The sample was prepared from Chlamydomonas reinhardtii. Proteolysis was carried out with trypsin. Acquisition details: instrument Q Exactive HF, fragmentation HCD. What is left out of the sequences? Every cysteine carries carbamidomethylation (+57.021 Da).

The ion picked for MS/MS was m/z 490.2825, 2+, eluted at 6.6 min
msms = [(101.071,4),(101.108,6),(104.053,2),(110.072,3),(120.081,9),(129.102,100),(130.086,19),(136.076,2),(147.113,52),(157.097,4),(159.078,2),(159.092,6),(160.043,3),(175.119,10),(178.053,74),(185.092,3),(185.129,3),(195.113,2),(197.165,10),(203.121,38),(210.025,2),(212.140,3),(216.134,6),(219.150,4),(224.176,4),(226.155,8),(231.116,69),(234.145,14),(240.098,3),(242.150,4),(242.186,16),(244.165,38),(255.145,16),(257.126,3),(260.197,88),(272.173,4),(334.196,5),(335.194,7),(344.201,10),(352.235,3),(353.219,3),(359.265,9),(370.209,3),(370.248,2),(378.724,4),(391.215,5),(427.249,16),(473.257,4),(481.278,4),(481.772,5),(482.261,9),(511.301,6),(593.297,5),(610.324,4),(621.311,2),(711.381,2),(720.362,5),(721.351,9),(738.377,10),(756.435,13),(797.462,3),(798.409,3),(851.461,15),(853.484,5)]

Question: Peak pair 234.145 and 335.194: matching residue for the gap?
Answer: The difference is 101.049, which corresponds to threonine (T), residue mass 101.048.

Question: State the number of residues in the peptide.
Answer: 8 amino acid residues.

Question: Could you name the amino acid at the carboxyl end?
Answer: K (lysine).

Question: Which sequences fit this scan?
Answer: KLQQFTSK - 0.99

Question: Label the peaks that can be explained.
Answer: 101.071 -> Imm-Q | 101.108 -> a1 | 120.081 -> Imm-F | 129.102 -> y1-H2O | 130.086 -> y1-NH3 | 147.113 -> y1 | 216.134 -> y2-H2O | 224.176 -> b2-H2O | 234.145 -> y2 | 242.186 -> b2 | 335.194 -> y3 | 352.235 -> b3-H2O | 353.219 -> b3-NH3 | 370.209 -> internal LQQ | 370.248 -> b3 | 481.278 -> parent-H2O 2+ | 481.772 -> parent-NH3 2+ | 482.261 -> y4 | 593.297 -> y5-NH3 | 610.324 -> y5 | 720.362 -> y6-H2O | 721.351 -> y6-NH3 | 738.377 -> y6 | 851.461 -> y7

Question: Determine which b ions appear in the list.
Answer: b2 and b3.